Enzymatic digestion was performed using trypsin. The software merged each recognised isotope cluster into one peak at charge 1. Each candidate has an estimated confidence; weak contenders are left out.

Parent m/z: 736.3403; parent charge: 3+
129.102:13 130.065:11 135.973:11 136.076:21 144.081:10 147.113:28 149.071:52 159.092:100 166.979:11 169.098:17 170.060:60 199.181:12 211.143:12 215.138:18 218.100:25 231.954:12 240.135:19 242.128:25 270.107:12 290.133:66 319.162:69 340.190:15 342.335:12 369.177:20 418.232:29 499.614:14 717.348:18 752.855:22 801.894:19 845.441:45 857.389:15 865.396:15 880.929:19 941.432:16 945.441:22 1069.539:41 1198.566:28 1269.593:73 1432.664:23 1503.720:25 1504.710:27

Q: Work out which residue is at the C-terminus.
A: K (lysine).

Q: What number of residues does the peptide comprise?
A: The peptide has 20 residues.

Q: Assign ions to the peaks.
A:
- y1 +K, 147.11
- y3 +GD, 319.16
- y4 +V, 418.23
- y8, 845.44
- y10 +SH, 1069.54
- y11 +E, 1198.57
- y12 +A, 1269.59
- y13 +Y, 1432.66
- y14 +A, 1503.72
- y15++ +V, 801.89
- y17++ +GT, 880.93
- y18++ +E, 945.44
- y1-H2O, 129.10
- a2, 290.13
- Y immonium, 136.08
- W immonium, 159.09

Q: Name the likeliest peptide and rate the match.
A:
#1 WMEGTVAYAESHDQALVGDK | confident

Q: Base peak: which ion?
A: Identity of m/z 159.092: W immonium - the immonium ion of tryptophan.

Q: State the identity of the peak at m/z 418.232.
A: m/z 418.232 is labelled y4, which refers to the last 4 residues (VGDK), charge 1+.